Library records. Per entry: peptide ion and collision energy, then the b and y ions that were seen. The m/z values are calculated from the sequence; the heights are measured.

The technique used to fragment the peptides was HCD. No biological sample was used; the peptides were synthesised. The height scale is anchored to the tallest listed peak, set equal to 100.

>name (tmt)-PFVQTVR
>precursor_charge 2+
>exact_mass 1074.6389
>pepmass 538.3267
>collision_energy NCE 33
Peak, peak_mz, intensity, label
1, 175.119, 100, y1
2, 274.187, 7, y2
3, 327.223, 1, b1
4, 375.235, 4, y3
5, 474.291, 20, b2
6, 503.294, 9, y4
7, 573.360, 30, b3
8, 602.362, 7, y5
9, 701.418, 22, b4
10, 749.430, 8, y6
11, 802.466, 26, b5
12, 901.534, 14, b6

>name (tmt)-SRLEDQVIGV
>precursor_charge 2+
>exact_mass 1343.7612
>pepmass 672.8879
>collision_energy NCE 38
Peak, peak_mz, intensity, label
1, 118.086, 4, y1
2, 175.108, 11, y2
3, 288.192, 5, y3
4, 415.732, 100, b5^2
5, 473.303, 2, b2
6, 479.761, 96, b6^2
7, 514.790, 3, y9^2
8, 529.296, 75, b7^2
9, 585.838, 32, b8^2
10, 614.348, 16, b9^2
11, 715.430, 2, b4
12, 830.457, 23, b5
13, 958.516, 24, b6
14, 1057.584, 21, b7
15, 1170.668, 3, b8

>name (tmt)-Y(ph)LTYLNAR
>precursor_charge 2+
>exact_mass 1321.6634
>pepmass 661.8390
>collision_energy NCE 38
Peak, peak_mz, intensity, label
1, 175.119, 100, y1
2, 246.156, 33, y2
3, 360.199, 33, y3
4, 473.200, 49, b1
5, 473.283, 29, y4
6, 586.284, 27, b2
7, 636.346, 25, y5
8, 687.332, 53, b3
9, 737.394, 21, y6
10, 850.395, 59, b4
11, 963.479, 29, b5
12, 1077.522, 26, b6
13, 1148.559, 20, b7

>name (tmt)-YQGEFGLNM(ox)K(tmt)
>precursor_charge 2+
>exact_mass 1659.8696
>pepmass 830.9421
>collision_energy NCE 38
Peak, peak_mz, intensity, label
1, 376.276, 58, y1
2, 393.234, 100, b1
3, 521.292, 67, b2
4, 523.311, 5, y2
5, 578.314, 28, b3
6, 637.354, 5, y3
7, 707.356, 79, b4
8, 807.460, 5, y5
9, 854.425, 33, b5
10, 911.446, 53, b6
11, 954.528, 3, y6
12, 1024.530, 34, b7
13, 1138.573, 28, b8
14, 1140.592, 4, y8

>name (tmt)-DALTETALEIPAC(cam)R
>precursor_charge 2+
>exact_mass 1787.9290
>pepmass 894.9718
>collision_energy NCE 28
Peak, peak_mz, intensity, label
1, 345.197, 50, b1
2, 503.239, 100, y4
3, 529.318, 50, b3
4, 616.324, 100, y5
5, 759.409, 50, b5
6, 1173.620, 100, b9
7, 1260.625, 50, y11
8, 1286.704, 50, b10

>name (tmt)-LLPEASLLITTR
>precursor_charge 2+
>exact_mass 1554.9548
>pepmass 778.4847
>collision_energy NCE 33
Peak, peak_mz, intensity, label
1, 175.119, 20, y1
2, 276.167, 3, y2
3, 343.254, 87, b1
4, 377.214, 4, y3
5, 456.338, 100, b2
6, 490.298, 3, y4
7, 550.819, 4, y10^2
8, 553.391, 2, b3
9, 603.382, 2, y5
10, 607.361, 2, y11^2
11, 682.434, 8, b4
12, 716.466, 1, y6
13, 753.471, 4, b5
14, 803.499, 3, y7
15, 840.503, 5, b6
16, 874.536, 9, y8
17, 953.587, 6, b7
18, 1003.578, 2, y9
19, 1066.671, 6, b8
20, 1100.631, 57, y10
21, 1179.755, 3, b9
22, 1213.715, 18, y11
23, 1381.850, 2, b11

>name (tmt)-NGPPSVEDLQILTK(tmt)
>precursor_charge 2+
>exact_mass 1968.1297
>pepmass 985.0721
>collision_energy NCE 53
Peak, peak_mz, intensity, label
1, 344.213, 100, b1
2, 376.276, 21, y1
3, 401.235, 64, b2
4, 477.323, 13, y2
5, 498.287, 18, b3
6, 590.407, 5, y3
7, 682.372, 11, b5
8, 703.492, 1, y4
9, 736.432, 2, y11^2
10, 781.441, 3, b6
11, 910.483, 2, b7
12, 1025.510, 9, b8

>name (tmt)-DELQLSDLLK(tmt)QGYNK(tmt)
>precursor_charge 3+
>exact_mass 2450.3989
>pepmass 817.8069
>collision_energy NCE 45
Peak, peak_mz, intensity, label
1, 345.197, 70, b1
2, 376.276, 28, y1
3, 474.240, 100, b2
4, 490.319, 22, y2
5, 587.324, 54, b3
6, 598.364, 3, y6^2
7, 653.382, 9, y3
8, 654.906, 2, y7^2
9, 710.403, 31, y4
10, 715.382, 76, b4
11, 807.479, 2, b10^2
12, 812.477, 2, y10^2
13, 828.466, 19, b5
14, 838.462, 19, y5
15, 871.509, 2, b11^2
16, 900.019, 2, b12^2
17, 915.498, 9, b6
18, 1030.525, 65, b7
19, 1038.573, 8, b14^2
20, 1143.609, 14, b8
21, 1195.720, 5, y6
22, 1256.694, 8, b9

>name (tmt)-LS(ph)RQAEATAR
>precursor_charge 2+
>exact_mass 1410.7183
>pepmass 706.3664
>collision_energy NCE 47
Peak, peak_mz, intensity, label
1, 175.119, 100, y1
2, 246.156, 14, y2
3, 343.254, 20, b1
4, 347.204, 6, y3
5, 418.241, 35, y4
6, 451.744, 3, y8^2
7, 547.283, 5, y5
8, 618.321, 13, y6
9, 746.379, 14, y7